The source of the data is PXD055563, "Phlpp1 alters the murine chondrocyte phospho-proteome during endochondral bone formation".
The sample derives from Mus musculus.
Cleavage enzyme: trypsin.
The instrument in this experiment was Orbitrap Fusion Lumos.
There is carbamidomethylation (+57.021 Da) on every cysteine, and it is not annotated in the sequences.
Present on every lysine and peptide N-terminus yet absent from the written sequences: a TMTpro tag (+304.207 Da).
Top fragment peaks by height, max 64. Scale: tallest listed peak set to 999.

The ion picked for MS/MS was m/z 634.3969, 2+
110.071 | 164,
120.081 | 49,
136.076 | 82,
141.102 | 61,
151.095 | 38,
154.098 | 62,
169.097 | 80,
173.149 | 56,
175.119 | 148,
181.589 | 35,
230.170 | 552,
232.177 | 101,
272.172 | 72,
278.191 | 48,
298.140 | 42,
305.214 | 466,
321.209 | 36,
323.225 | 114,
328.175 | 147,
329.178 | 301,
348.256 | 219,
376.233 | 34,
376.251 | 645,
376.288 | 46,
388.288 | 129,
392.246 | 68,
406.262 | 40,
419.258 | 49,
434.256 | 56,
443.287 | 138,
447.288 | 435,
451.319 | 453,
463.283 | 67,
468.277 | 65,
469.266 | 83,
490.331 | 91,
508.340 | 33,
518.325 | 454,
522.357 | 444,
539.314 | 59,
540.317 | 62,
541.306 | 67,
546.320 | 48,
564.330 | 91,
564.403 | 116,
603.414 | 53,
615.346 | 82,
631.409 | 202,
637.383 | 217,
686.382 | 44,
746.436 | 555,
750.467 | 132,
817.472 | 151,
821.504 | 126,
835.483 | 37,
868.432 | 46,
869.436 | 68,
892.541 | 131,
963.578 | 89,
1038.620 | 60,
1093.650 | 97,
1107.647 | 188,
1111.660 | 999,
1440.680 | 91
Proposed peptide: AAALDAK, confident, 99%
Elemental formula: C44[13C]14H100N10[15N]4O16
Error: -0.0 ppm
Backbone bonds with an ion: 6 of 6
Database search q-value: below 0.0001
From protein: Coiled-coil and C2 domain-containing protein 1B (Cc2d1b, Q8BRN9)
Protein positions: 289-295
Taxon: Mus musculus
Identified fragments:
305.214  whole tag
348.256  a1
376.251  b1
447.288  b2
451.319  y1
490.331  a3
518.325  b3
522.357  y2
603.414  a4
631.409  b4
637.383  y3
746.436  b5
750.467  y4
817.472  b6
821.504  y5
892.541  y6